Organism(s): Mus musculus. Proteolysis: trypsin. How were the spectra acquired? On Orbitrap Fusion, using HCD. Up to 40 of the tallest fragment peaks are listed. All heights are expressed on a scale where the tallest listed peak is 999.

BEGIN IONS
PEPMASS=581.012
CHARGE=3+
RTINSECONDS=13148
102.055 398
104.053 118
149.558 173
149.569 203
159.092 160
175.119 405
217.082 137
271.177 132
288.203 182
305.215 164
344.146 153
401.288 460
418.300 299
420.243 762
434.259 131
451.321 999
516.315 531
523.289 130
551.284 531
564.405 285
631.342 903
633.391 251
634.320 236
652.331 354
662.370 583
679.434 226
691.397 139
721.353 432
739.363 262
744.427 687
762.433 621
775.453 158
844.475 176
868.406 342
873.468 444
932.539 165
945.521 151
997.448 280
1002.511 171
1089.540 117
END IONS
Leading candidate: (+304.21)-ISQEIGNLMK(+304.21), near certain
Modifications: a TMTpro tag on the N-terminus and a TMTpro tag on K10; Calculated mass: 1740.0101 Da; Intensity explained: 33%; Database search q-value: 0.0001; Species: Mus musculus; Neutral mass: 1740.014 Da; Residues whose order the peaks leave open: S2-Q3, I5-G6, N7-M9
Assignments:
imm(E) 102.055
imm(M) 104.053
cleaved tag 305.215
b1 418.300
y1 451.321
b3 633.391
y9^2 662.370
b4-18 744.427
b4 762.433
b6 932.539